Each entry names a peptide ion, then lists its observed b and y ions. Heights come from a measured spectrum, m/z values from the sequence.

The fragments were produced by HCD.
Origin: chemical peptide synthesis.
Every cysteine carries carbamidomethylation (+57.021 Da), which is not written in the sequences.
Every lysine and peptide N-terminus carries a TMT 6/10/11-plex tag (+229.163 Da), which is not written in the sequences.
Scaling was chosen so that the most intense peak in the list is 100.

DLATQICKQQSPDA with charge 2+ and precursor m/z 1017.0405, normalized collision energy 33
345.1971 [100] = b1
822.9608 [82] = b10^2
866.4768 [67] = b11^2
758.4246 [60] = b5
529.3184 [57] = b3
758.9315 [56] = b9^2
458.2812 [55] = b2
972.5167 [53] = b13^2
630.3660 [34] = b4
694.9022 [30] = b8^2
871.5087 [27] = b6
302.1347 [25] = y3
1162.5724 [21] = y8
1002.5417 [14] = y7
1031.5393 [13] = b7
389.1667 [11] = y4
1275.6565 [11] = y9
1575.7998 [8] = y12
1403.7151 [6] = y10
1504.7627 [6] = y11
1516.8557 [4] = b9
1388.7972 [3] = b8
1644.9143 [3] = b10
1731.9464 [3] = b11

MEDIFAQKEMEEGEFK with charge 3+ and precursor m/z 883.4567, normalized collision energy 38
605.2802 [100] = b3
376.2757 [45] = y1
523.3442 [32] = y2
709.4082 [30] = y4
361.2107 [28] = b1
718.3643 [24] = b4
775.9181 [22] = b9^2
865.4327 [22] = b5
490.2533 [21] = b2
838.4508 [18] = y5
711.3968 [14] = b8^2
892.4687 [14] = y11^2
936.4698 [13] = b6
1098.5339 [13] = y7
905.9596 [12] = b11^2
1022.5449 [12] = y13^2
1064.5284 [10] = b7
841.4384 [9] = b10^2
967.4934 [9] = y6
1063.5129 [9] = b14^2
792.9208 [8] = y9^2
1227.5764 [8] = y8
966.0029 [7] = y12^2
970.4809 [7] = b12^2
652.3867 [6] = y3
856.9501 [5] = y10^2
998.9916 [4] = b13^2
1144.5797 [4] = y15^2
1080.0583 [3] = y14^2
1137.0471 [3] = b15^2

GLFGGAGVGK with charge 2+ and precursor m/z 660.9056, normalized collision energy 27
660.4242 [100] = y5
400.2757 [11] = b2
433.2972 [9] = y2
547.3442 [8] = b3
589.3871 [5] = y4
774.4671 [4] = y7
287.1917 [3] = b1
376.2757 [3] = y1
921.5355 [3] = y8
604.3656 [2] = b4
732.4242 [2] = b6
888.5141 [2] = b8
532.3656 [1] = y3
717.4457 [1] = y6

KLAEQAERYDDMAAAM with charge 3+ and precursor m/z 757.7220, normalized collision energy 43
150.0583 [100] = y1
889.4779 [82] = b11^2
221.0954 [36] = y2
514.8289 [32] = b5^2
614.8687 [31] = b7^2
587.4281 [27] = b1
550.3474 [26] = b6^2
450.7996 [25] = b4^2
294.2177 [24] = b1^2
831.9644 [20] = b10^2
386.2783 [19] = b3^2
350.7597 [18] = b2^2
954.9981 [12] = b12^2
692.9193 [8] = b8^2
900.5919 [8] = b4
771.5493 [7] = b3
990.5167 [7] = b13^2
700.5121 [6] = b2
774.4509 [6] = b9^2
1028.6505 [5] = b5
1228.7301 [4] = b7
1099.6876 [2] = b6

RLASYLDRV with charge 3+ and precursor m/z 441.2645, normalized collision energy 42
274.1874 [100] = y2
524.8030 [94] = b7^2
193.6393 [83] = b1^2
410.7476 [70] = b5^2
502.2984 [70] = y4
389.2143 [47] = y3
329.2159 [44] = b4^2
467.2896 [28] = b6^2
665.3617 [28] = y5
752.3937 [25] = y6
386.2713 [23] = b1
820.4879 [19] = b5
657.4245 [14] = b4
285.6999 [11] = b3^2
823.4308 [11] = y7
118.0863 [9] = y1
936.5149 [8] = y8
195.1108 [6] = y3^2
570.3925 [5] = b3
250.1813 [3] = b2^2
1048.5989 [3] = b7

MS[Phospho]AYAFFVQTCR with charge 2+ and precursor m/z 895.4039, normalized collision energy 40
361.2107 [100] = b1
175.1190 [83] = y1
1028.4982 [39] = y8
335.1496 [30] = y2
436.1973 [29] = y3
810.3927 [29] = y6
957.4611 [27] = y7
1262.5986 [26] = y10
1191.5615 [25] = y9
564.2559 [24] = y4
663.3243 [22] = y5
833.3466 [19] = b5
762.3095 [14] = b4
980.4150 [12] = b6
528.2090 [10] = b2
1127.4834 [5] = b7
599.2462 [3] = b3

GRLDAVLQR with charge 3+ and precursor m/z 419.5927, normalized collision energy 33
336.2055 [100] = b4^2
586.3671 [47] = y5
416.2616 [33] = y3
421.2583 [33] = b6^2
175.1190 [30] = y1
477.8003 [27] = b7^2
541.8296 [27] = b8^2
515.3300 [17] = y4
222.1500 [11] = b2^2
371.7241 [10] = b5^2
303.1775 [8] = y2
701.3940 [5] = y6
841.5093 [3] = b6

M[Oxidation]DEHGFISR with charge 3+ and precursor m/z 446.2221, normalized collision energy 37
579.3250 [100] = y5
522.3035 [23] = y4
375.2350 [19] = y3
175.1190 [18] = y1
358.6956 [18] = y6^2
621.2751 [13] = b3
492.2325 [12] = b2
262.1510 [11] = y2
379.6707 [6] = b4^2
408.1814 [6] = b5^2
716.3839 [6] = y6
423.2169 [3] = y7^2
480.7303 [3] = y8^2
377.2056 [2] = b1
481.7156 [1] = b6^2

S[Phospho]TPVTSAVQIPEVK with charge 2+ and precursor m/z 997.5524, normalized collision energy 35
701.4395 [100] = y4
376.2757 [38] = y1
475.3441 [24] = y2
397.1686 [19] = b1
814.5236 [12] = y5
942.5822 [8] = y6
498.2162 [5] = b2
694.3374 [5] = b4
1041.6505 [4] = y7
1180.5812 [4] = b9
1052.5227 [3] = b8
1112.6876 [3] = y8
1199.7197 [3] = y9
1496.8885 [3] = y12
604.3867 [2] = y3
1293.6653 [2] = b10
1300.7673 [2] = y10
953.4542 [1] = b7

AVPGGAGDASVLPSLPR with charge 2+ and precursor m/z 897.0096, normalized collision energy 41
301.2073 [100] = b1
400.2757 [30] = b2
939.5622 [15] = y9
272.1717 [12] = y2
569.3406 [11] = y5
1393.7434 [10] = y15
175.1190 [6] = y1
682.4246 [5] = y6
385.2558 [3] = y3
611.3714 [3] = b5
854.4570 [3] = b8
1012.5261 [3] = b10
554.3500 [2] = b4
868.5251 [2] = y8
1111.6106 [2] = y11
1296.6907 [2] = y14
472.2878 [1] = y4
781.4930 [1] = y7
925.4941 [1] = b9
1239.6692 [1] = y13

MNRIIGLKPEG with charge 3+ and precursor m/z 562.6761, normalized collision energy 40
302.1347 [100] = y3
316.1810 [43] = b3^2
361.2107 [29] = b1
829.4981 [21] = y6
659.3926 [20] = y4
475.2536 [14] = b2
1027.6284 [11] = b7
205.0819 [9] = y2
457.7758 [9] = b6^2
514.3178 [9] = b7^2
942.5822 [7] = y7
372.7230 [6] = b4^2
631.3547 [6] = b3
606.3873 [4] = y9^2
663.4088 [4] = y10^2
772.4766 [4] = y5
429.2651 [3] = b5^2
857.5229 [3] = b5
914.5443 [3] = b6
692.9468 [2] = b8^2
744.4388 [2] = b4
1055.6663 [2] = y8